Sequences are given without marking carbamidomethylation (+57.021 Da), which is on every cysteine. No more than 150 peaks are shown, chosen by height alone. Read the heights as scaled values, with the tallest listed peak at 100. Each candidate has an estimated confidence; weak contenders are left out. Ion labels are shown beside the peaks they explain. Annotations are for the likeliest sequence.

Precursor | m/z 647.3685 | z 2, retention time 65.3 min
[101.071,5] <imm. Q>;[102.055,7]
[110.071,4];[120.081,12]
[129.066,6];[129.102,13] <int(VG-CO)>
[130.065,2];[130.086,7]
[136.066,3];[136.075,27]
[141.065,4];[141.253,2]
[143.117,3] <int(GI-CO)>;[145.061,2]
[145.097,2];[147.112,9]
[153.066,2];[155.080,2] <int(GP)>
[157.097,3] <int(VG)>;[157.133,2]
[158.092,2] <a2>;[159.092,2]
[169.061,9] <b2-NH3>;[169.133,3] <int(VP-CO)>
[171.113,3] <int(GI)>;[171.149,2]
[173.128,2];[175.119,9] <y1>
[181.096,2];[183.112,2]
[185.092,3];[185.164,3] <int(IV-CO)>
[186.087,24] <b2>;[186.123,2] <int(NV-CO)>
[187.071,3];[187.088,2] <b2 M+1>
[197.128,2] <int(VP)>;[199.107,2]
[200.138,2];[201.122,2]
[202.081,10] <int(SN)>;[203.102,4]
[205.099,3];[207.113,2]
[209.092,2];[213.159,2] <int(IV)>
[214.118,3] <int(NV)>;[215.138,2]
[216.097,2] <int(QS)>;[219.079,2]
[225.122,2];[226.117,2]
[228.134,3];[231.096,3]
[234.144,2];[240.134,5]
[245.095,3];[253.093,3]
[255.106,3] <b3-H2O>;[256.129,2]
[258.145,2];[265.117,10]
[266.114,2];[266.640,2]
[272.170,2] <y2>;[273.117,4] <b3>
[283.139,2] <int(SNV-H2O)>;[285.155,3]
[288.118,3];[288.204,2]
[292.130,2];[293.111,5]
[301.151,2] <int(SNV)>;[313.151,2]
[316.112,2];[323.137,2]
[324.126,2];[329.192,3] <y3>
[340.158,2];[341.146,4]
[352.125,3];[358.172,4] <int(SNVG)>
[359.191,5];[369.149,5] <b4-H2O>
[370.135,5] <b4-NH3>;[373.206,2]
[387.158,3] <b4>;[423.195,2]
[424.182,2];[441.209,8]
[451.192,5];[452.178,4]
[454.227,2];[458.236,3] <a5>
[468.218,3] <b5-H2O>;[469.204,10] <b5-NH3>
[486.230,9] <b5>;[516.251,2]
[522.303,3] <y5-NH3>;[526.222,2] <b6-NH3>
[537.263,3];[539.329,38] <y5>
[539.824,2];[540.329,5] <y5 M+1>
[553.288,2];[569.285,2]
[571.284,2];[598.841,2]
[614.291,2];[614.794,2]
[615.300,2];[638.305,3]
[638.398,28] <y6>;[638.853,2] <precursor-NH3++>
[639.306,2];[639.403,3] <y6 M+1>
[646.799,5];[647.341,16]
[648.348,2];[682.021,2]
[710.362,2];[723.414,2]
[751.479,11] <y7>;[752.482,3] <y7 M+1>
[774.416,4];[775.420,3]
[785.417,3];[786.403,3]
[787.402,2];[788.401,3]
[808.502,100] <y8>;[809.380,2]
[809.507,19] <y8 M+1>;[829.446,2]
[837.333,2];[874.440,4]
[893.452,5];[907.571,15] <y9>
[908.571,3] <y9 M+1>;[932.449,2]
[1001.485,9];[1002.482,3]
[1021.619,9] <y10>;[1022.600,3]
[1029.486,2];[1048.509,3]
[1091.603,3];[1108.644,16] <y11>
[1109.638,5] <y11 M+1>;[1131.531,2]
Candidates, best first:
  GQSNVGIVPLGPR | 99%
Mods: none; Elemental formula: C56H96N18O17; Bonds covered: 10 of 12; Neutral mass: 1292.722 Da; Order taken from the database: G1-Q2, P9-L10

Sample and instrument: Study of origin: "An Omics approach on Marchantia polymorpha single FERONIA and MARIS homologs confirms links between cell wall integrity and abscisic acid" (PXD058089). Sample organism: Marchantia polymorpha. The sample: run type: fraction series; material: thallus with rhizoids; pooled conditions: Tak-1, Tak-2, Mpfer-1, Mpmri-1; extract: strong cation exchange fractionation; fraction: SCX fraction 7. Proteins were subjected to digestion with trypsin. Instrument and fragmentation method: Q Exactive Plus, HCD.